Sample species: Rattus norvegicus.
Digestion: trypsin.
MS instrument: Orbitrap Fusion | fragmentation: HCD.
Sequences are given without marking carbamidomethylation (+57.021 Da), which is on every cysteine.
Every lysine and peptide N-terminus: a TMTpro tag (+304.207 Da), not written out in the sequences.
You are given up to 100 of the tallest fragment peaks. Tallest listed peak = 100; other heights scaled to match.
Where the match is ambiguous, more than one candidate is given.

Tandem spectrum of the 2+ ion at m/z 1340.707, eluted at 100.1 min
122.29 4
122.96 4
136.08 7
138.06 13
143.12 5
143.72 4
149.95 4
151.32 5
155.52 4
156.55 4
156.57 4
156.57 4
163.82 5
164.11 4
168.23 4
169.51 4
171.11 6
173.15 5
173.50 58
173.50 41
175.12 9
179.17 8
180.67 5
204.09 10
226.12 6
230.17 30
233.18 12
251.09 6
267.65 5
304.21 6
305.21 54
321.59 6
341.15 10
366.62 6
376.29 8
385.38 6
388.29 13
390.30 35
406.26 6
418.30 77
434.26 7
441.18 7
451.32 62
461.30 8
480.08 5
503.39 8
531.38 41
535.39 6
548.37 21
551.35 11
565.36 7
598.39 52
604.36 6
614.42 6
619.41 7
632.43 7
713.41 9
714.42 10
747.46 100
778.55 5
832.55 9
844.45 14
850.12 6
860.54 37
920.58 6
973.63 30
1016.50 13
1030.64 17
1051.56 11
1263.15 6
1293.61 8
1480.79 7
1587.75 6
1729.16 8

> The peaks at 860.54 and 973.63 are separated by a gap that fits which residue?
Between the peaks lies a gap of 113.09, matching leucine or isoleucine (L/I), for which the residue mass is 113.08.

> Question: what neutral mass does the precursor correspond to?
2679.399 Da, which is the difference m/z − 1.00728 multiplied by 2.

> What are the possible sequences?
LLTDILGIEDYNGDMDFK (secure)

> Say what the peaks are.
{"747.46": "b4", "418.30": "b1", "451.32": "y1", "305.21": "whole tag", "598.39": "y2", "531.38": "b2", "860.54": "b5", "390.30": "a1", "973.63": "b6", "1030.64": "b7", "844.45": "y4", "1016.50": "y6", "713.41": "y3", "832.55": "a5", "1293.61": "y8", "503.39": "a2", "136.08": "immonium Y", "632.43": "b3", "614.42": "b3-H2O", "171.11": "int. LG", "143.12": "int. LG-CO"}

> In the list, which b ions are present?
b1, b2, b3, b4, b5, b6 and b7.

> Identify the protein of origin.
Polyribonucleotide nucleotidyltransferase 1, mitochondrial (Pnpt1, G3V6G7), residues 529 to 546.

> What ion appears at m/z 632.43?
m/z 632.43 is labelled b3, which refers to the first 3 residues (LLT), charge 1+.